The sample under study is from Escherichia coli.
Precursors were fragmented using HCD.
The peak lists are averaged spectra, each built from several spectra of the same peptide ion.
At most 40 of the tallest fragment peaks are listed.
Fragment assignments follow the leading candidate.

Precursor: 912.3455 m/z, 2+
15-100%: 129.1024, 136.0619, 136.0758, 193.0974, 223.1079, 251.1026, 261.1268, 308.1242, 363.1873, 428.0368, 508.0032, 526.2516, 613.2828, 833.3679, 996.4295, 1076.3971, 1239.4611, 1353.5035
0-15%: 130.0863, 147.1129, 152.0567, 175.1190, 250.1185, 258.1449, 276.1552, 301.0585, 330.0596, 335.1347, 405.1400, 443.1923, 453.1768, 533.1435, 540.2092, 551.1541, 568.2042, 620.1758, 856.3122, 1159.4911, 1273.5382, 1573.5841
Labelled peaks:
- 223.1079: a2+
- 1076.3971: y8+
- 136.0758: Imm-Y
- 308.1242: b3+
- 251.1026: b2+
- 613.2828: y5+
- 1239.4611: y9+
- 363.1873: y3+
- 1353.5035: y10+
- 833.3679: y7+
- 129.1024: y1-H2O+
- 526.2516: y4+
- 147.1129: y1+
- 1573.5841: y12+
- 568.2042: b5-NH3+
- 335.1347: internal-GYN
- 301.0585: internal-Y[Phospho]G
- 551.1541: internal-Y[Phospho]GYS
- 130.0863: y1-NH3+
- 276.1552: y2+
- 453.1768: b4-H2O+
- 258.1449: y2-H2O+
Proposed sequence: SYGYNYY[Phospho]GYSYSEK (prob. 65%) or SYGYNY[Phospho]YGYSYSEK (prob. 20%) or SYGYNYYGY[Phospho]SYSEK (prob. 5%)
Source protein: Tyrosine-protein kinase etk (etk, P38134)
Protein positions: 712-725
Taxon: Escherichia coli